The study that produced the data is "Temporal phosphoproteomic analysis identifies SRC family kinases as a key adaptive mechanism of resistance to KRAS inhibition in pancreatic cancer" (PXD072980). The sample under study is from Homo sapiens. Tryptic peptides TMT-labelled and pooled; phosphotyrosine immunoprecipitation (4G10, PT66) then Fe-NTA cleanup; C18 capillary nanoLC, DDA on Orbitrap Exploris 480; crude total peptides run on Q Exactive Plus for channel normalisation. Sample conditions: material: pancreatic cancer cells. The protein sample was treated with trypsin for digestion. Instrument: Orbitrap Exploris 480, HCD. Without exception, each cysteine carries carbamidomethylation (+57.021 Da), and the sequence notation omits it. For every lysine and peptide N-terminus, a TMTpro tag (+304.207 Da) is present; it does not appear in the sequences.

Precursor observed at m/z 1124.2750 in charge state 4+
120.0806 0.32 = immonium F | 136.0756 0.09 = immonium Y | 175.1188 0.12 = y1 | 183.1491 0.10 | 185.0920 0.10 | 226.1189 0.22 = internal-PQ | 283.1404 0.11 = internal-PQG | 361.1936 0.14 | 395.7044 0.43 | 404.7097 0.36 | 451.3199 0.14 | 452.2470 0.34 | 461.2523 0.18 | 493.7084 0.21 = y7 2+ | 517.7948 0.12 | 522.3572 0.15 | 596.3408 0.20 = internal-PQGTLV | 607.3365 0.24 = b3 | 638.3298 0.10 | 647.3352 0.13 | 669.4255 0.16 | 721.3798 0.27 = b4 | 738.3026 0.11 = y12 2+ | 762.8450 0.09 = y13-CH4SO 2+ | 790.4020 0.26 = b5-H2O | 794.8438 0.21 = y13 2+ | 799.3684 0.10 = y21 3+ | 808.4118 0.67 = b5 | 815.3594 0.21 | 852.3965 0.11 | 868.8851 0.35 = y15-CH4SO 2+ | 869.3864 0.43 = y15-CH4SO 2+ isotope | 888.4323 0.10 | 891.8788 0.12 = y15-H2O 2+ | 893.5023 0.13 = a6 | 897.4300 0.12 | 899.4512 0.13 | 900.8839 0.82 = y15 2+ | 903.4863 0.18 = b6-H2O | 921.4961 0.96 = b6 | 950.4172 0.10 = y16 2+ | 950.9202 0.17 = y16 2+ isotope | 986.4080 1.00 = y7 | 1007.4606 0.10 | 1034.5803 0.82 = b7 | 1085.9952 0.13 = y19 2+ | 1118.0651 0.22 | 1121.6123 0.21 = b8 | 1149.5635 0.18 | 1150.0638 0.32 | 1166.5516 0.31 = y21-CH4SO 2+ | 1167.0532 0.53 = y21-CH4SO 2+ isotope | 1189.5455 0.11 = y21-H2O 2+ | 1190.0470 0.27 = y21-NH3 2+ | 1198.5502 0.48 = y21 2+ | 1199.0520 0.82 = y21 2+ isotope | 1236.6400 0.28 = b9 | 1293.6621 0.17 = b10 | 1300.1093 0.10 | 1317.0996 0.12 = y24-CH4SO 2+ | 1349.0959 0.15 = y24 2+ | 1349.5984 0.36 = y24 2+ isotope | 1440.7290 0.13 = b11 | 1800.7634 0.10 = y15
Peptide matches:
1) SSQNSLLSDGFGSNVGEDPQGTLVPDLGLGM(ox)DGPY(ph)ERER (0.90)
PTMs: oxidation on M31 and phosphorylation on Y35 | Monoisotopic mass: 4493.0655 Da | Intensity explained: 76% | Backbone bonds with an ion: 18 of 38 | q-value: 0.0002 | Source protein: Tensin-3 (TNS3, Q68CZ2) | Protein positions: 515-553 | Precursor neutral mass: 4493.071 Da